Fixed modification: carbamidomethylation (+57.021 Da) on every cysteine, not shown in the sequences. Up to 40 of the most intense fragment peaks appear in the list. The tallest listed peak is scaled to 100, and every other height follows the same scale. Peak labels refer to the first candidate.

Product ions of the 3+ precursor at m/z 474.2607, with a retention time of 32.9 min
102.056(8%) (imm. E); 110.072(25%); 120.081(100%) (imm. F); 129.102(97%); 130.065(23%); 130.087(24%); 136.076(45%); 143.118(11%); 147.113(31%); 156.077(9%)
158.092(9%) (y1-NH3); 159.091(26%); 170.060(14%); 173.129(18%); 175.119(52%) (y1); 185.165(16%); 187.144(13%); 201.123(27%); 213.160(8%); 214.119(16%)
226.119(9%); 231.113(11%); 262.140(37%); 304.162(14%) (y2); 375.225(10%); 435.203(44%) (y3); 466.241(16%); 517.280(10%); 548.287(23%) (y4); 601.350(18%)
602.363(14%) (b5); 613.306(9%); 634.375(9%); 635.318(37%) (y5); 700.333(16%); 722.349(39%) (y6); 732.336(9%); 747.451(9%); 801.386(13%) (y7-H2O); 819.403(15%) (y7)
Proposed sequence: LKVNFPSSLMER (98%)
PTMs: none
Calculated mass: 1419.7544 Da
Share of listed intensity explained: 39%
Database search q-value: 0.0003
From protein: Actin 6a (EmuJ_001191400, A0A068Y1J2)
Precursor neutral mass: 1419.760 Da
Order taken from the database: L1-F5

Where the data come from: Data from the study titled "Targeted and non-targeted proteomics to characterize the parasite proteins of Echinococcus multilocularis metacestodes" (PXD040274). The analysed material came from Echinococcus multilocularis. Experimental condition: material: metacestode vesicle tissue; method: nanoLC C18, Q Exactive, data-dependent label-free. enzyme=trypsin. The technique used to fragment the peptides was HCD.